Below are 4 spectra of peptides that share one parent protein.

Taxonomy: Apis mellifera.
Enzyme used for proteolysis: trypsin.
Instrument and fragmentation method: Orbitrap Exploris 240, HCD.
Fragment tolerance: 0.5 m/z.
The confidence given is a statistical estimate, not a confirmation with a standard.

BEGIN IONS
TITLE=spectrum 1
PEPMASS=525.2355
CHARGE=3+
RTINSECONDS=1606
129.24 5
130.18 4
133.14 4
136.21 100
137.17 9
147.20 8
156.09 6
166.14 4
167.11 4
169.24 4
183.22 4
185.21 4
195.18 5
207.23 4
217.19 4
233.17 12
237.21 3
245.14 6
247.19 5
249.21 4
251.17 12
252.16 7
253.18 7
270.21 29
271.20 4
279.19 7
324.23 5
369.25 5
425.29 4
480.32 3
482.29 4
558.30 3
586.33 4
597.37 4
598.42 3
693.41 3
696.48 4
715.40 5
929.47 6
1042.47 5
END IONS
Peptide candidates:
1. YDEFGHEVDLVHN, probability 99%
Ion assignments: 136.21 = imm. Y | 270.21 = y2 | 251.17 = a2 | 279.19 = b2 | 253.18 = y2-NH3 | 369.25 = y3 | 482.29 = y4 | 133.14 = y1 | 696.48 = y6 | 185.21 = y3++ | 597.37 = y5

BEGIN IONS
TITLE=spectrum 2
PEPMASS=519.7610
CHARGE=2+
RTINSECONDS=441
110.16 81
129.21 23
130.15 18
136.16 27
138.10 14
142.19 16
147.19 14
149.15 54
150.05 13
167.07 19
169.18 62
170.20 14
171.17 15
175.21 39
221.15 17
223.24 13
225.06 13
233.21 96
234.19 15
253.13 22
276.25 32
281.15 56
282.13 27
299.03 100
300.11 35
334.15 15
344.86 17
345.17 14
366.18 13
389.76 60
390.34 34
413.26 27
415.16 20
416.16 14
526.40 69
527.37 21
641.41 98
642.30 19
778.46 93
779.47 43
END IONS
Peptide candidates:
1. M(+15.99)IHDLHTR, probability 99%
Ion assignments: 641.41 = y5 | 233.21 = a2 | 778.46 = y6 | 110.16 = imm. H | 526.40 = y4 | 389.76 = y6++ | 779.47 = y6 isotope | 175.21 = y1 | 276.25 = y2 | 413.26 = y3 | 527.37 = y4 isotope | 642.30 = y5 isotope

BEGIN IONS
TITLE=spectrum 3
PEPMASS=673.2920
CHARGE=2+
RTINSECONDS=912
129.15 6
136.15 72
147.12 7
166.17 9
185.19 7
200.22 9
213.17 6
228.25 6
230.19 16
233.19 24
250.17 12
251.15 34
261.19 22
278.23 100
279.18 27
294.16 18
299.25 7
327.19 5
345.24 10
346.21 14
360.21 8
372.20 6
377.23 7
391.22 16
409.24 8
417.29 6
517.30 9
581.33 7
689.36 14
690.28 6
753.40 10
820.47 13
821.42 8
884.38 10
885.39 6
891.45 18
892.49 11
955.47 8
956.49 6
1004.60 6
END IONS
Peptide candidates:
1. YNIAMGDTADM(+15.99)K, probability 99%
Ion assignments: 278.23 = b2 | 261.19 = b2-NH3 | 294.16 = y2 | 391.22 = b3 | 250.17 = a2 | 753.40 = y7 | 884.38 = y8 | 955.47 = y9 | 409.24 = y3 | 581.33 = y5 | 147.12 = y1 | 377.23 = y7++ | 129.15 = y1-H2O | 956.49 = y9 isotope | 885.39 = y8 isotope

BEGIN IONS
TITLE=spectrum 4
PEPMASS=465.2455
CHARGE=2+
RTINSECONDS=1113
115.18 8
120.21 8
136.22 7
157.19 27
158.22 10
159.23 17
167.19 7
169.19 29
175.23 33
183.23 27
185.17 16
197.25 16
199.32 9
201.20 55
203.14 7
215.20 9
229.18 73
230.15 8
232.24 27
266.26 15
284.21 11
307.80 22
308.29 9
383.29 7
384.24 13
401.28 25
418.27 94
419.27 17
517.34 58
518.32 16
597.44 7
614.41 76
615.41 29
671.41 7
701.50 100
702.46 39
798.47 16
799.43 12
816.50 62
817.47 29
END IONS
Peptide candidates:
1. IDSPVWGR, probability 99%
Ion assignments: 701.50 = y6 | 418.27 = y3 | 614.41 = y5 | 229.18 = b2 | 816.50 = y7 | 517.34 = y4 | 201.20 = a2 | 702.46 = y6 isotope | 175.23 = y1 | 817.47 = y7 isotope | 615.41 = y5 isotope | 157.19 = y1-H2O | 232.24 = y2 | 401.28 = y3-NH3 | 307.80 = y5++ | 419.27 = y3 isotope | 159.23 = imm. W | 798.47 = y7-H2O | 518.32 = y4 isotope | 215.20 = y2-NH3 | 597.44 = y5-NH3

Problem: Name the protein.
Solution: Hexamerin 70b (Hex70b, Q6J4Q1).

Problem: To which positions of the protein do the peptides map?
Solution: YNIAMGDTADMK (178-189), MIHDLHTR (325-332), YDEFGHEVDLVHN (522-534), IDSPVWGR (631-638).

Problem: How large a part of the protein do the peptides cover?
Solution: Of the 683 residues in the protein, the peptides cover 41, or 6%.